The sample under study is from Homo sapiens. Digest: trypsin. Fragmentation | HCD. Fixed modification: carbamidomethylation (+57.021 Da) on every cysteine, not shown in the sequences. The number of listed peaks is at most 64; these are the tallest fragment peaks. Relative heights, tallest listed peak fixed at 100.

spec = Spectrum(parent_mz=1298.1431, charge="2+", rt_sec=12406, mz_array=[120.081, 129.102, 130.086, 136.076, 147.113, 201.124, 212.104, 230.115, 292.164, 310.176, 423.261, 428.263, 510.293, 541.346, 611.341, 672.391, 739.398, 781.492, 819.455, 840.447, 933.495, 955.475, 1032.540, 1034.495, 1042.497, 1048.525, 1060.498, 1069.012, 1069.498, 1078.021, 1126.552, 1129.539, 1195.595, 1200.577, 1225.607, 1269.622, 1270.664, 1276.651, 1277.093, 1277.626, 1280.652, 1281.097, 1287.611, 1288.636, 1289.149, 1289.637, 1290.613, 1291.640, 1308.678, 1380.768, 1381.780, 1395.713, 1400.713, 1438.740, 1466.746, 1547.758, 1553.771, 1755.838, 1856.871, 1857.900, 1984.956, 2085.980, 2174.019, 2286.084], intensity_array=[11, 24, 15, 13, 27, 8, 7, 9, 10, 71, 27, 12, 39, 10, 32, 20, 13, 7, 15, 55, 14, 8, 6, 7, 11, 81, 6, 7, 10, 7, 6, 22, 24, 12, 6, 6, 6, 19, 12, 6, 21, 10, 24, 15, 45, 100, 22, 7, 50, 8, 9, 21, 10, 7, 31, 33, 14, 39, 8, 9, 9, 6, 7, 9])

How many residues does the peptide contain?
The peptide is 23 residues long.

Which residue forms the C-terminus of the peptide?
It is lysine (K).

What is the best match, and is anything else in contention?
1. SLARLMFNDFLSASSDTQTSLYK - 0.99

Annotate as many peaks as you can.
1289.637 precursor-NH3^2+, 1048.525 b(9), 310.176 y(2), 840.447 y(7), 1308.678 b(11), 1289.149 precursor-H2O^2+, 1755.838 b(16), 510.293 y(4), 1547.758 y(14), 611.341 y(5), 1466.746 b(13), 423.261 y(3), 147.113 y(1), 1195.595 b(10), 1287.611 y(12), 129.102 y(1)-H2O, 1129.539 y(10), 1395.713 b(12), 672.391 b(6), 130.086 y(1)-NH3, 819.455 b(7), 933.495 b(8), 1553.771 b(14), 136.076 imm Y, 739.398 y(6), 1200.577 y(11), 428.263 b(4), 120.081 imm F, 1042.497 y(9), 541.346 b(5), 292.164 y(2)-H2O, 1984.956 b(18), 230.115 TQ internal, 955.475 y(8), 1856.871 b(17), 201.124 b(2), 1034.495 b(19)-H2O^2+, 1291.640 b(11)-NH3, 212.104 TQ-H2O internal, 2085.980 b(19)

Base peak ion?
Peak at m/z 1289.637, assigned precursor-NH3^2+: the whole peptide after loss of ammonia.

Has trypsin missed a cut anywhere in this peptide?
The chain stayed uncut after R4, which makes 1.

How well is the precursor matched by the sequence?
The error is +1.2 ppm, given a calculated m/z of 1298.1416.